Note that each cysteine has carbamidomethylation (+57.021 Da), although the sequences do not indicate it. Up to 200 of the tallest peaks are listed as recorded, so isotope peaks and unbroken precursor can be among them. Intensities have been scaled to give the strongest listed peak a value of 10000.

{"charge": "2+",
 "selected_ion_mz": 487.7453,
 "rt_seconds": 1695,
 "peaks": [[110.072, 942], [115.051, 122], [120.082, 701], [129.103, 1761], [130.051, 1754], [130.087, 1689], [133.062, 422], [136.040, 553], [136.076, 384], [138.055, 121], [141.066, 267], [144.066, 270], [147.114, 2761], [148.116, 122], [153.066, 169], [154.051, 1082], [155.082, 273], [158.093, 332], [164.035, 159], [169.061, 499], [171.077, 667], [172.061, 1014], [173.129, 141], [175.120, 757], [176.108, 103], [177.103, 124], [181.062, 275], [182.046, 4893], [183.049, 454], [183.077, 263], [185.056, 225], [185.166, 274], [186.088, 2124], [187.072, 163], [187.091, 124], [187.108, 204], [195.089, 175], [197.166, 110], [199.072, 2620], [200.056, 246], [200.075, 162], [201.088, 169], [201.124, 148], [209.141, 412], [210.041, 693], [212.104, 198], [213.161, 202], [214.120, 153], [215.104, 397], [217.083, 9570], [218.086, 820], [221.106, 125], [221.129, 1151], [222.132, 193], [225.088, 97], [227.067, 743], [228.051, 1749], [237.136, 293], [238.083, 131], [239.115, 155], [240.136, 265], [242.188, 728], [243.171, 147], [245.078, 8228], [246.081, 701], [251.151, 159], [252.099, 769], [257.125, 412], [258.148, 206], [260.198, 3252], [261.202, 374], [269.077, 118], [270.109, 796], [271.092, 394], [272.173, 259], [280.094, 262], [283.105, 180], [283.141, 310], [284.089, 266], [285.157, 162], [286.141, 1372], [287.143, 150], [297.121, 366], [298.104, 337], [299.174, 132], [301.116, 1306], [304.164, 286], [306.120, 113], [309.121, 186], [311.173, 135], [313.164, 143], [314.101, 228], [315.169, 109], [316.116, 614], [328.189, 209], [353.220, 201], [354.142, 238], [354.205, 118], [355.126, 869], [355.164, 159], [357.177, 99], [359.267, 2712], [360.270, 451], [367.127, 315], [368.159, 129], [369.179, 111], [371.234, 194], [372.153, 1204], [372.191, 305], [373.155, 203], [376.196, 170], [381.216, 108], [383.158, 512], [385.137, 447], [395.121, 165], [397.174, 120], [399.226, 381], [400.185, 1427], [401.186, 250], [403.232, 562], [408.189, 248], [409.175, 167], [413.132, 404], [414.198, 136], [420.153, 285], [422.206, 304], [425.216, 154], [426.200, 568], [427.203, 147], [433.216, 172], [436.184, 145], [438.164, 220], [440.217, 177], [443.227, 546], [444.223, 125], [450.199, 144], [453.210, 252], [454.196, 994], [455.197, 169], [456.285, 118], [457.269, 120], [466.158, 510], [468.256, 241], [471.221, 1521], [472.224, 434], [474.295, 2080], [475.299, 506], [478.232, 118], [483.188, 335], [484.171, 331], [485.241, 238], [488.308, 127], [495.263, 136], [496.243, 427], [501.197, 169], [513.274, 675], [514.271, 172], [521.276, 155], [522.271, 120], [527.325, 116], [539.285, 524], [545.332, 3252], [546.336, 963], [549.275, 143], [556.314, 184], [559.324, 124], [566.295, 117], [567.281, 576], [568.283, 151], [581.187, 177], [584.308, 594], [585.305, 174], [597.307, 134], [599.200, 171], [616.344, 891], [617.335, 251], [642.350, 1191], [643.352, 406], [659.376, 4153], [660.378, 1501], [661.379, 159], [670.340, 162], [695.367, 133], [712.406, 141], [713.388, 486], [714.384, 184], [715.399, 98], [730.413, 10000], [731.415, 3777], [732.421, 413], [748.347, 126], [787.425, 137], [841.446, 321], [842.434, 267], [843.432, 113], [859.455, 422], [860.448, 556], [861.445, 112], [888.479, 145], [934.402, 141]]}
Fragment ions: 147.114 = y1 +K, 260.198 = y2 +L, 359.267 = y3 +V, 474.295 = y4 +D, 545.332 = y5 +A, 659.376 = y6 +N, 730.413 = y7 +A, 859.455 = y8 +E, 245.078 = b2 +N[+0.9840]E, 316.116 = b3 +A, 501.197 = b5 +NA, 129.103 = y1-H2O, 130.087 = y1-NH3, 242.188 = y2-H2O, 243.171 = y2-NH3, 456.285 = y4-H2O, 457.269 = y4-NH3, 527.325 = y5-H2O, 642.350 = y6-NH3, 712.406 = y7-H2O, 713.388 = y7-NH3, 841.446 = y8-H2O, 842.434 = y8-NH3, 227.067 = b2-H2O, 228.051 = b2-NH3, 298.104 = b3-H2O, 413.132 = b4-NH3, 483.188 = b5-H2O, 484.171 = b5-NH3, 599.200 = b6-NH3, 217.083 = a2, 158.093 = internal-AN-CO, 183.077 = internal-EA-H2O, 185.166 = internal-VL-CO, 186.088 = internal-AN, 187.072 = internal-AD, 187.108 = internal-DV-CO, 201.088 = internal-EA, 213.161 = internal-VL, 215.104 = internal-DV, 257.125 = internal-ANA, 286.141 = internal-ADV, 301.116 = internal-NAD, 328.189 = internal-DVL, 372.153 = internal-ANAD, 399.226 = internal-ADVL, 400.185 = internal-NADV, 148.116 = y1 13C, 187.091 = internal-AN 13C, 218.086 = a2 13C, 246.081 = b2 13C, 261.202 = y2 13C, 287.143 = internal-ADV 13C, 360.270 = y3 13C, 373.155 = internal-ANAD 13C, 401.186 = internal-NADV 13C, 475.299 = y4 13C, 546.336 = y5 13C, 643.352 = y6-NH3 13C, 660.378 = y6 13C, 661.379 = y6 13C2, 731.415 = y7 13C, 732.421 = y7 13C2, 843.432 = y8-NH3 13C
Best hit: N[+0.9840]EANADVLK (0.99)
Modified residues: deamidation on N1; Mass error: +4.5 ppm; Intensity explained: 62%; Order not shown by the fragments: none

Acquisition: Species: Homo sapiens. Proteolysis: trypsin. Ions fragmented via HCD.